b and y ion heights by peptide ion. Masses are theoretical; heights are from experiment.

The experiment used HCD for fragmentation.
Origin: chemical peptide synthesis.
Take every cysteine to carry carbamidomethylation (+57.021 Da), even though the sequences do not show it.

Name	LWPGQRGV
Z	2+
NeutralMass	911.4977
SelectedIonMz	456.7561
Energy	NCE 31
{175.108, 2} (y2)
{300.171, 108} (b2)
{307.174, 398} (y6^2+)
{331.209, 6} (y3)
{397.223, 11} (b3)
{400.214, 7} (y7^2+)
{459.267, 25} (y4)
{516.289, 137} (y5)
{613.342, 999} (y6)
{799.421, 7} (y7)
//

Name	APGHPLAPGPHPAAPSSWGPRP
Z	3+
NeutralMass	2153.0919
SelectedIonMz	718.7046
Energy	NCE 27
{116.071, 12} (y1)
{169.097, 34} (b2)
{363.178, 321} (b4)
{426.246, 14} (y4)
{442.225, 14} (y8^2+)
{460.230, 17} (b5)
{516.772, 221} (b11^2+)
{561.788, 162} (y11^2+)
{565.299, 29} (b12^2+)
{573.314, 24} (b6)
{600.817, 61} (b13^2+)
{636.336, 140} (b14^2+)
{644.352, 72} (b7)
{707.355, 81} (y14^2+)
{755.881, 149} (y15^2+)
{791.400, 50} (y16^2+)
{798.426, 56} (b9)
{847.942, 33} (y17^2+)
{883.442, 159} (y8)
{896.468, 999} (y18^2+)
{954.479, 57} (y9)
{964.998, 25} (y19^2+)
{993.508, 73} (y20^2+)
{1025.516, 30} (y10)
{1032.537, 67} (b11)
{1122.569, 227} (y11)
//

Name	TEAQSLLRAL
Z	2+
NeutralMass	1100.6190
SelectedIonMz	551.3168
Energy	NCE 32
{132.102, 34} (y1)
{203.139, 28} (y2)
{231.098, 698} (b2)
{302.135, 142} (b3)
{359.240, 148} (y3)
{400.753, 12} (y7^2+)
{430.193, 23} (b4)
{450.251, 12} (b8^2+)
{472.324, 238} (y4)
{517.225, 17} (b5)
{585.408, 193} (y5)
{672.440, 847} (y6)
{800.499, 425} (y7)
{871.536, 999} (y8)
{899.495, 24} (b8)
{970.532, 15} (b9)
{1000.579, 47} (y9)
//

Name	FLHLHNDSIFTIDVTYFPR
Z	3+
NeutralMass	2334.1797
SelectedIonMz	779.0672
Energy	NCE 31
{175.119, 103} (y1)
{261.160, 68} (b2)
{272.172, 92} (y2)
{439.219, 89} (b7^2+)
{482.735, 541} (b8^2+)
{539.277, 305} (b9^2+)
{582.303, 360} (y4)
{612.812, 108} (b10^2+)
{663.336, 238} (b11^2+)
{683.351, 631} (y5)
{782.420, 553} (y6)
{897.446, 999} (y7)
{964.464, 270} (b8)
{1010.531, 288} (y8)
{1077.548, 129} (b9)
{1111.578, 430} (y9)
{1258.647, 237} (y10)
//

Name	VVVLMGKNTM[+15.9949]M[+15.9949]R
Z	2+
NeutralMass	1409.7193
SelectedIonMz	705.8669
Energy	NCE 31
{175.119, 277} (y1)
{199.144, 999} (b2)
{298.213, 988} (b3)
{411.297, 299} (b4)
{435.202, 62} (y7^2+)
{500.722, 166} (y8^2+)
{557.264, 344} (y9^2+)
{570.237, 90} (y4)
{606.799, 539} (y10^2+)
{656.333, 91} (y11^2+)
{684.280, 206} (y5)
{812.375, 75} (y6)
{869.397, 607} (y7)
{1000.437, 466} (y8)
{1113.521, 192} (y9)
{1212.590, 114} (y10)
//

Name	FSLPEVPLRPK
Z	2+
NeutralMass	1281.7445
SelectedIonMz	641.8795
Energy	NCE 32
{147.113, 8} (y1)
{235.108, 217} (b2)
{244.166, 48} (y2)
{305.705, 20} (y5^2+)
{348.192, 12} (b3)
{355.240, 27} (y6^2+)
{400.267, 24} (y3)
{419.761, 7} (y7^2+)
{445.245, 16} (b4)
{468.287, 956} (y8^2+)
{513.351, 15} (y4)
{524.829, 144} (y9^2+)
{568.345, 11} (y10^2+)
{574.287, 14} (b5)
{610.404, 940} (y5)
{673.356, 12} (b6)
{709.472, 296} (y6)
{838.515, 149} (y7)
{935.567, 999} (y8)
{1039.594, 17} (b9)
{1048.651, 36} (y9)
{1135.683, 20} (y10)
//

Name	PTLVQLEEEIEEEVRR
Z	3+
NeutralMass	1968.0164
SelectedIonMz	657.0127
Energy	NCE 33
{175.119, 189} (y1)
{199.108, 314} (b2)
{280.169, 35} (y4^2+)
{312.192, 240} (b3)
{411.260, 90} (b4)
{530.275, 57} (y8^2+)
{539.319, 66} (b5)
{594.796, 73} (y9^2+)
{659.318, 184} (y10^2+)
{715.860, 337} (y11^2+)
{779.889, 717} (y12^2+)
{829.423, 962} (y13^2+)
{885.965, 999} (y14^2+)
{936.489, 846} (y15^2+)
//

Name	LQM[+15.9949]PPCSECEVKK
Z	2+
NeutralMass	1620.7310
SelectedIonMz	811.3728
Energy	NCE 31
{147.113, 22} (y1)
{242.150, 467} (b2)
{275.208, 62} (y2)
{374.276, 21} (y3)
{389.185, 216} (b3)
{568.757, 49} (y9^2+)
{617.284, 397} (y10^2+)
{690.801, 222} (y11^2+)
{792.392, 17} (y6)
{879.424, 34} (y7)
{1039.455, 35} (y8)
{1136.507, 167} (y9)
{1233.560, 999} (y10)
{1380.596, 108} (y11)
//

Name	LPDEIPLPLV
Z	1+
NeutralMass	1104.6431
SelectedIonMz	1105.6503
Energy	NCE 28
{211.144, 239} (b2)
{328.223, 999} (y3)
{441.307, 53} (y4)
{455.214, 594} (b4)
{538.360, 616} (y5)
{568.298, 496} (b5)
{665.350, 255} (b6)
{778.435, 421} (b7)
{875.487, 60} (b8)
//

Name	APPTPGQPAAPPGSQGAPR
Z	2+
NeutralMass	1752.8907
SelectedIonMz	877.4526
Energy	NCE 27
{169.097, 141} (b2)
{367.198, 279} (b4)
{649.330, 359} (b7)
{694.357, 509} (y15^2+)
{793.408, 259} (y17^2+)
{841.934, 999} (y18^2+)
{866.448, 788} (y9)
{888.457, 243} (b10)
{1105.575, 726} (y12)
{1387.708, 585} (y15)
{1585.808, 344} (y17)
//